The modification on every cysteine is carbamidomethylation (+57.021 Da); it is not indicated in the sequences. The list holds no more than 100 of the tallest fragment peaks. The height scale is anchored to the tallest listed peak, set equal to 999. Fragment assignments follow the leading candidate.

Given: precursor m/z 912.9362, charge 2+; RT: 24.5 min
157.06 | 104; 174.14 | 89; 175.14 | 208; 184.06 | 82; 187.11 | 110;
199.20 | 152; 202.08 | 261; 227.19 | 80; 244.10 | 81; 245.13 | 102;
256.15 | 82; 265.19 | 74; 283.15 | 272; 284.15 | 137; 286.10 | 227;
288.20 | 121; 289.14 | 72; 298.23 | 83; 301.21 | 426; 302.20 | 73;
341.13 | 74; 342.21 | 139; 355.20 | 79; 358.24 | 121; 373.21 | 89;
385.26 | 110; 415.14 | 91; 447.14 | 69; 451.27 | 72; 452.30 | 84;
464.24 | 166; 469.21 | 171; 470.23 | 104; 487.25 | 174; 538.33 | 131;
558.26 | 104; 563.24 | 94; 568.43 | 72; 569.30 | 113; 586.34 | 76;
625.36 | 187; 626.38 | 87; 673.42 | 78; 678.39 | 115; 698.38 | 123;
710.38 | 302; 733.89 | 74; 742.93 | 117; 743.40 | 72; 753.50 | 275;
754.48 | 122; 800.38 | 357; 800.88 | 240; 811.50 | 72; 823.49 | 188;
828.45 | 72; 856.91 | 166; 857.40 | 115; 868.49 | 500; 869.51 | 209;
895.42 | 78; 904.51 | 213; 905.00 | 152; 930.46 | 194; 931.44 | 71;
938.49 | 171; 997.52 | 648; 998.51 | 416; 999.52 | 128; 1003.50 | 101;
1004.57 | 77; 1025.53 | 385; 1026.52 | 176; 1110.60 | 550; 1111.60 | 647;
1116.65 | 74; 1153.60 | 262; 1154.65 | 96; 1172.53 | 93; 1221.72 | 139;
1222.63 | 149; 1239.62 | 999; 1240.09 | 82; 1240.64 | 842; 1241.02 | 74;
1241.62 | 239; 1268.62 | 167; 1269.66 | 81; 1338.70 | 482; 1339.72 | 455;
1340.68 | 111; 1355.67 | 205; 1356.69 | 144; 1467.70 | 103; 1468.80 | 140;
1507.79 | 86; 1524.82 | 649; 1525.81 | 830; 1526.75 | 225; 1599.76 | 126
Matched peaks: 175.14 -> y1 +R, 288.20 -> y2 +I, 451.27 -> y3 +Y, 538.33 -> y4 +S, 625.36 -> y5 +S, 753.50 -> y6 +Q, 868.49 -> y7 +D, 997.52 -> y8 +E, 1110.60 -> y9 +L, 1239.62 -> y10 +E, 1338.70 -> y11 +V, 1467.70 -> y12 +E, 1524.82 -> y13 +G, 202.08 -> b2 +NS, 301.21 -> b3 +V, 358.24 -> b4 +G, 487.25 -> b5 +E, 586.34 -> b6 +V, 828.45 -> b8 +EL, 1222.63 -> y10-NH3, 1507.79 -> y13-NH3, 184.06 -> b2-H2O, 283.15 -> b3-H2O, 341.13 -> b4-NH3, 469.21 -> b5-H2O, 568.43 -> b6-H2O, 569.30 -> b6-NH3, 698.38 -> b7-NH3, 811.50 -> b8-NH3, 174.14 -> a2, 558.26 -> a6, 626.38 -> y5+i, 754.48 -> y6+i, 869.51 -> y7+i, 998.51 -> y8+i, 1339.72 -> y11+i
Suggested sequence: NSVGEVELEDQSSYIR (confident)
Modified residues: none
Molecular formula: C76H121N21O31
Mass error: +2.3 ppm
Intensity explained: 45%
Cleavages seen: 14 of 15
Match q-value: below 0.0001
Protein match: Nitroreductase (Nmar_1011, A9A3H5)
Residues: 55-70
Organism: Nitrosopumilus maritimus
Precursor neutral mass: 1823.858 Da

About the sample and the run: Sample from Nitrosopumilus maritimus SCM1. Sample conditions: strain: SCM1; material: whole cells; medium: trace metal clean medium with 1 mM ammonia. Digest: trypsin. Mass spectrometer: Orbitrap Fusion. MS2 resolution: low (0.5 m/z tolerance).